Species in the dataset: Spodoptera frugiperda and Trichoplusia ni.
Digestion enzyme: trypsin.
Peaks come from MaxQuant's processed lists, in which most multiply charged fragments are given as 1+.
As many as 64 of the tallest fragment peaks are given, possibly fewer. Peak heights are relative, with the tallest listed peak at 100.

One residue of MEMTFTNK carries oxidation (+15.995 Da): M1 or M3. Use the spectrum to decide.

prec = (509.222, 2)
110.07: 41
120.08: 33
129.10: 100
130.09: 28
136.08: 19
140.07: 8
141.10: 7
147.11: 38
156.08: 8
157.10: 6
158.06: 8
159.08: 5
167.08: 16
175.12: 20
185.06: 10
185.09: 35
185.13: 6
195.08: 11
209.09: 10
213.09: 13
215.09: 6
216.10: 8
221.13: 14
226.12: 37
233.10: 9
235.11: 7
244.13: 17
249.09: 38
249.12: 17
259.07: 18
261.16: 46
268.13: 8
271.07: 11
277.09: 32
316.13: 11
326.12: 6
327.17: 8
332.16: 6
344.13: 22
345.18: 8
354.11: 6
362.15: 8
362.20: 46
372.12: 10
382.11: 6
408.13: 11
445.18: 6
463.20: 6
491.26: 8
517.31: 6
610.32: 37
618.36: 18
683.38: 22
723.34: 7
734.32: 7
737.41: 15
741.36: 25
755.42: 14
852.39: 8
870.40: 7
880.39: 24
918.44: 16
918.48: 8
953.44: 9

b2 at 277.09, y6 at 741.36 and y7 at 870.40 will fit M1 but will not fit M3. Assigned site M1: M[+15.9949]EMTFTNK.

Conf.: 99%
Peak labels: y1 = 147.11; y2 = 261.16; y3 = 362.20; y5 = 610.32; y6 = 741.36; y7 = 870.40; b2 = 277.09; b3 = 408.13; y1-H2O = 129.10; y1-NH3 = 130.09; y2-NH3 = 244.13; y3-NH3 = 345.18; y6-H2O = 723.34; y7-H2O = 852.39; b2-CH4SO = 213.09; b2-H2O = 259.07; b3-CH4SO = 344.13; b4-CH4SO = 445.18; a2 = 249.09; immonium F = 120.08